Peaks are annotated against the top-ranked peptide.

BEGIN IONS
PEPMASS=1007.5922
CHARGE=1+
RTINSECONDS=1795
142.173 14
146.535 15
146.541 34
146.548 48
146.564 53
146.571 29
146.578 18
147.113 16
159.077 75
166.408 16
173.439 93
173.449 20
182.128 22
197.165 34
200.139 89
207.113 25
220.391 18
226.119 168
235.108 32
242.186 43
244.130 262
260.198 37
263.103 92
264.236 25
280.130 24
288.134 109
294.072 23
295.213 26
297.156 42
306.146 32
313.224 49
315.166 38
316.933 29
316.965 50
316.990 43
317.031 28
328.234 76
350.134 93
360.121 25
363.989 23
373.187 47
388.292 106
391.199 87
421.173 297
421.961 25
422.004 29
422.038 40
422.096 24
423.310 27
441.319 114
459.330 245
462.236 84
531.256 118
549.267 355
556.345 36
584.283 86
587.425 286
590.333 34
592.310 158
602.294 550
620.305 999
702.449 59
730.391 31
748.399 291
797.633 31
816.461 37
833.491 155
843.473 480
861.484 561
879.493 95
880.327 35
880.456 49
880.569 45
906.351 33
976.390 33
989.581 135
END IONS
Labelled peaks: 147.113 (y1); 159.077 (b2); 200.139 (int KA); 207.113 (int SF-CO); 235.108 (int SF); 242.186 (y2-H2O); 244.130 (int DK); 260.198 (y2); 263.103 (int FD); 306.146 (b3); 313.224 (int AKL); 315.166 (int DKA); 328.234 (int KAK); 350.134 (int SFD); 388.292 (y3); 391.199 (int FDK); 421.173 (b4); 441.319 (y4-H2O); 459.330 (y4); 462.236 (int FDKA); 531.256 (b5-H2O); 549.267 (b5); 587.425 (y5); 592.310 (a6); 602.294 (b6-H2O); 620.305 (b6); 702.449 (y6); 730.391 (b7-H2O); 748.399 (b7); 833.491 (a8); 843.473 (b8-H2O); 861.484 (b8); 989.581 (prec-H2O)
First choice: ASFDKAKLK
Probability correct: 0.99
Mods: none | Formula: C46H78N12O13 | Explained intensity: 78% | Species: Homo sapiens | Residues whose order the peaks leave open: A1-S2

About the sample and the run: Sample: Homo sapiens. The analysis was done without digesting the sample with a protease. Spectrometer: Orbitrap Fusion.